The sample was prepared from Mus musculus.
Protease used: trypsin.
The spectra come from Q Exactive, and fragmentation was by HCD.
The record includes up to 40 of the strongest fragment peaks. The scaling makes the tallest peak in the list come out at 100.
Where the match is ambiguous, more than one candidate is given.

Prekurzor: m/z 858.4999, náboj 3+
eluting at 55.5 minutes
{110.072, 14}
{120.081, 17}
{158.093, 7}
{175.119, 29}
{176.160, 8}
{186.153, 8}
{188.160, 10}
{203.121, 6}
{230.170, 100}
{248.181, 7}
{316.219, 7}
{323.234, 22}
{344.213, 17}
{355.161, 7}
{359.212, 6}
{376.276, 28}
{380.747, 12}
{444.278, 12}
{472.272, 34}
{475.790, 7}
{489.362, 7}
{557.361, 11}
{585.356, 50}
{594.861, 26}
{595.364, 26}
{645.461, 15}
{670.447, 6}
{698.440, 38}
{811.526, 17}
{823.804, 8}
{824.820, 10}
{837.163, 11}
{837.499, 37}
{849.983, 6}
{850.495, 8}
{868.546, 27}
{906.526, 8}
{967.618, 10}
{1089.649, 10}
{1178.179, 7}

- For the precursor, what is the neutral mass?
  By the relation M = (m/z − 1.00728) × 3, M is 2572.478 Da.

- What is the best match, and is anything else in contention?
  {"[TMT6plex]-NQLILGVM[Oxidation]GVDVSLEDIK[TMT6plex]R": 0.99}

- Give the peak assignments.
  - whole tag, 230.170
- b3, 585.356
- b4, 698.440
- b2, 472.272
- y1, 175.119
- b6, 868.546
- y8^2 isotope, 595.364
- y8^2, 594.861
- y3^2, 323.234
- b5, 811.526
- b1, 344.213
- y3, 645.461
- a2, 444.278
- y4^2, 380.747
- parent-64^3, 837.163
- a3, 557.361
- b7, 967.618
- y7, 1089.649
- a1, 316.219
- y1-17, 158.093
- a4, 670.447

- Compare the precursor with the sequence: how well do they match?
  +4.5 ppm, based on a calculated m/z of 858.4961.

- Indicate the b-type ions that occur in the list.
  b1, b2, b3, b4, b5, b6 and b7.

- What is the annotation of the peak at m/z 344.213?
  The m/z 344.213 peak is b1, meaning the first residue (N), charge 1+.